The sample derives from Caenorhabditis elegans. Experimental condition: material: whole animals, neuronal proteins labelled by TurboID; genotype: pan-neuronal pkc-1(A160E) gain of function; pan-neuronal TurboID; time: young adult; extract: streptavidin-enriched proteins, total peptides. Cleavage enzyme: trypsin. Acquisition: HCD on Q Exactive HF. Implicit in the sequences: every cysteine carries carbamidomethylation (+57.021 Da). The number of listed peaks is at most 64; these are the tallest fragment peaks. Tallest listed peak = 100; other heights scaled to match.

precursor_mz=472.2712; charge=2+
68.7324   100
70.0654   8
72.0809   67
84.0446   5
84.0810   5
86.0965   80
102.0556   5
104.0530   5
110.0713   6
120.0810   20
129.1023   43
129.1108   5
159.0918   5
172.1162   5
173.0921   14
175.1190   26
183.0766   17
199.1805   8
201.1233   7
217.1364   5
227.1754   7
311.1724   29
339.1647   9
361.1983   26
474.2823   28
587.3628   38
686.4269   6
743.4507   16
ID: EAGVLLWR, confident
Elemental formula: C44H70N12O11; Cleavages seen: 6 of 7; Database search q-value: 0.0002; Source protein: 2-oxoisovalerate dehydrogenase subunit alpha, mitochondrial (bckd-1A, O45924); Position in protein: 143-150; Taxon: Caenorhabditis elegans; Precursor neutral mass: 942.528 Da; Residues whose order the peaks leave open: E1-A2
Annotation: y1 at 175.1190; y2 at 361.1983; y3 at 474.2823; y4 at 587.3628; y5 at 686.4269; y6 at 743.4507; b2-H2O at 183.0766; b4-H2O at 339.1647; a1 at 102.0556; a2 at 173.0921; internal-LL-CO at 199.1805; internal-LL at 227.1754; immonium V at 72.0809; immonium E-H2O at 84.0446; immonium L/I at 86.0965; immonium W at 159.0918